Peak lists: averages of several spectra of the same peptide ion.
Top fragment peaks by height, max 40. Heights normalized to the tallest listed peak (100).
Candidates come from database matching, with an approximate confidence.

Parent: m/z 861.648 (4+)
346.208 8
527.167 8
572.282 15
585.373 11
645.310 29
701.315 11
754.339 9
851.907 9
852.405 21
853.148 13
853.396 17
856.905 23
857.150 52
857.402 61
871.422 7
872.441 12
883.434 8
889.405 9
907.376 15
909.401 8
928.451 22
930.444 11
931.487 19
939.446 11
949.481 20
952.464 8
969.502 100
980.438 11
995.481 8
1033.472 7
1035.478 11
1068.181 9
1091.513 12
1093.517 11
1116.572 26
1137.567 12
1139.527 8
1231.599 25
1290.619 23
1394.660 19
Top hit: EN[+0.9840]SQEAHEAIRPSDVNVMAESLKDMEADAQK
Confidence: unlikely, 30%
Other contenders: ENSQEAHEAIRPSDVN[+0.9840]VMAESLKDMEADAQK - unlikely, 30%
The fragments leave the site open.
Ion assignments under the best match:
346.208 8 y3
527.167 8 unknown
572.282 15 unknown
585.373 11 unknown
645.310 29 unknown
701.315 11 unknown
754.339 9 unknown
851.907 9 unknown
852.405 21 unknown
853.148 13 unknown
853.396 17 unknown
856.905 23 unknown
857.150 52 parent-H2O++++
857.402 61 parent-NH3++++
871.422 7 unknown
872.441 12 unknown
883.434 8 unknown
889.405 9 y8-H2O
907.376 15 y8
909.401 8 unknown
928.451 22 b25+++
930.444 11 b17-H2O++
931.487 19 unknown
939.446 11 b17++
949.481 20 unknown
952.464 8 y26+++
969.502 100 unknown
980.438 11 unknown
995.481 8 y27+++
1033.472 7 b28+++
1035.478 11 y9
1068.181 9 unknown
1091.513 12 unknown
1093.517 11 unknown
1116.572 26 unknown
1137.567 12 unknown
1139.527 8 b21-H2O++
1231.599 25 unknown
1290.619 23 unknown
1394.660 19 unknown

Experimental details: Biological source: Escherichia coli. Ion dissociation was performed by HCD.